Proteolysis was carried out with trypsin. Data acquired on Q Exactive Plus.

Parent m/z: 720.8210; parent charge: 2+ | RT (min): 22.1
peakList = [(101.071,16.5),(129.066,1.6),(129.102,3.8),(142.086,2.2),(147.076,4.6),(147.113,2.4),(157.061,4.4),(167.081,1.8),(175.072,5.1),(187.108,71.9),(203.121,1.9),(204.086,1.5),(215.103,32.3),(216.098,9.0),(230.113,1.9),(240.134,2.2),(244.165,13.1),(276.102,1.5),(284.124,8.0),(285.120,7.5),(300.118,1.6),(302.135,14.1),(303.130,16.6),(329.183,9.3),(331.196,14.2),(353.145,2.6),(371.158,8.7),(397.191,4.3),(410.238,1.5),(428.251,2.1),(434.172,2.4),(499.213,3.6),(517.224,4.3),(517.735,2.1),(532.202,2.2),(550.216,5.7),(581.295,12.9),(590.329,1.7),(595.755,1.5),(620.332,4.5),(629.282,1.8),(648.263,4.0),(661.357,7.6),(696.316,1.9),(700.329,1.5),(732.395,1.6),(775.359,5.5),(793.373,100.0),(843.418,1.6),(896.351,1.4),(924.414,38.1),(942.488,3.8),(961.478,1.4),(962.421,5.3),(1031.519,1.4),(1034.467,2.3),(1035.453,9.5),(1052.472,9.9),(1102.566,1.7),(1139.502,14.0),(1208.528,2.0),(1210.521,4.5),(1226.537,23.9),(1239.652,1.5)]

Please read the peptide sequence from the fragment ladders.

The precursor ion (m/z 720.8210, charge 2+) has a neutral mass of 1439.627 Da.

y ladder, starting at 19.018 for water plus a proton, read from the C-terminus:
y1 147.113: +128.095 = K
y2 244.165: +97.052 = P
y3 331.196: +87.031 = S
y5 581.295: +250.099 = a gap consistent with S + Y
y6 696.316: +115.021 = D
y7 793.373: +97.057 = P
y8 924.414: +131.041 = M
y9 1052.472: +128.058 = Q
y10 1139.502: +87.030 = S
y11 1226.537: +87.035 = S
End of the y ladder to MH+: 214.10 = a gap consistent with D + V

Series: b; read from: N-terminus; start: a proton (1.007):
b2 215.103: +214.096 = a gap consistent with D + V
b3 302.135: +87.032 = S
b5 517.224: +215.089 = a gap consistent with N + T, or Q + S
b6 648.263: +131.039 = M

The steps fix <214.096>SSQMPD<250.099>SPK, where a mass stands for residues that they leave open.

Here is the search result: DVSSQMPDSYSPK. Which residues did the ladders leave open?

214.096 Da is DV, whose residues add up to 214.095.
250.099 Da is SY, whose residues add up to 250.095.
Total: 1439.624 Da calculated, 1439.627 Da from the precursor.

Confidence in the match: 99%
Peak assignments:
m/z 101.07: imm. Q
m/z 129.10: y1-18
m/z 147.08: internal SS-28
m/z 147.11: y1
m/z 157.06: internal SS-18
m/z 175.07: internal SS
m/z 187.11: a2
m/z 215.10: b2
m/z 216.10: internal SQ
m/z 244.17: y2
m/z 284.12: b3-18
m/z 285.12: internal SSQ-18
m/z 300.12: internal PDS
m/z 302.14: b3
m/z 303.13: internal SSQ
m/z 331.20: y3
m/z 371.16: b4-18
m/z 397.19: y7^2
m/z 434.17: internal SSQM
m/z 499.21: b5-18
m/z 517.22: b5
m/z 517.74: y9-18^2
m/z 550.22: internal PDSYS
m/z 581.30: y5
m/z 648.26: b6
m/z 696.32: y6
m/z 775.36: y7-18
m/z 793.37: y7
m/z 924.41: y8
m/z 1034.47: y9-18
m/z 1035.45: y9-17
m/z 1052.47: y9
m/z 1139.50: y10
m/z 1208.53: y11-18
m/z 1226.54: y11